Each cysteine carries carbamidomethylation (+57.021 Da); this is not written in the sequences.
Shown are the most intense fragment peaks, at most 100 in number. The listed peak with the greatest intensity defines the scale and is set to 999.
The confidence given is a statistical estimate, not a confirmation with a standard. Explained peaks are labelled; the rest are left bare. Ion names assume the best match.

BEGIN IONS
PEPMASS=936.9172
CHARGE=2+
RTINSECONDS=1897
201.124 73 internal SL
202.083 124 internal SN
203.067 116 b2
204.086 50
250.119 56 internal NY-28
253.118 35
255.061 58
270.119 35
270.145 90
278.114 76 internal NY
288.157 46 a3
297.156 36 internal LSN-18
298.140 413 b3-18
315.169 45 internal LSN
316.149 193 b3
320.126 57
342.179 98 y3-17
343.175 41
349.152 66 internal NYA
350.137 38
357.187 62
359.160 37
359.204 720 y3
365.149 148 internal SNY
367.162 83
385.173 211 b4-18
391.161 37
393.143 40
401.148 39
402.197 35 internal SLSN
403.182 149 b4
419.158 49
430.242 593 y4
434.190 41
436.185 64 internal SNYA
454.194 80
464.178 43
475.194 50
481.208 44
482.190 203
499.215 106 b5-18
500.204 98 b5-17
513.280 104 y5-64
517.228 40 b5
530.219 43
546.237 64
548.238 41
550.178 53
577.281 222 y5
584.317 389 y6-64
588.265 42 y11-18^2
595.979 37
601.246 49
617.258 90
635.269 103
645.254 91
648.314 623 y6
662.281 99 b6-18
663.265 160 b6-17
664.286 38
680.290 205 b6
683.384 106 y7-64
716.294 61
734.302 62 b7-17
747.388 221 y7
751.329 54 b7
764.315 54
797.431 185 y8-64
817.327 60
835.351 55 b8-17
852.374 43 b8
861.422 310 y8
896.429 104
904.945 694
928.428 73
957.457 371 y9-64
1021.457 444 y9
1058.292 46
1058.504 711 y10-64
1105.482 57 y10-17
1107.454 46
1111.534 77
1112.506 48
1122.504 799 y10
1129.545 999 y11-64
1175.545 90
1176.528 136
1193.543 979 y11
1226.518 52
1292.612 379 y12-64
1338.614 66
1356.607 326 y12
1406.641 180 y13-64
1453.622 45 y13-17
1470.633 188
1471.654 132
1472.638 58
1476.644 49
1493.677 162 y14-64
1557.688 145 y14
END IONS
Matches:
* DSLSNYATCNVAM[Oxidation]APSR, probability 0.99
Elemental formula: C75H121N23O29S2 | Matched intensity: 76% | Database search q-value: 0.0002 | Protein's organism: Galleria mellonella | Observed mass: 1871.820 Da | Order not shown by the fragments: D1-S2, P15-R17

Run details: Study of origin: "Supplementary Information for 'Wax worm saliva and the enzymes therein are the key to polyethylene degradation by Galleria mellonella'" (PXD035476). Species of origin: Galleria mellonella. The sample: material: saliva; time: larva; medium: beeswax. The proteins had been digested by trypsin. Instrument used: Q Exactive HF.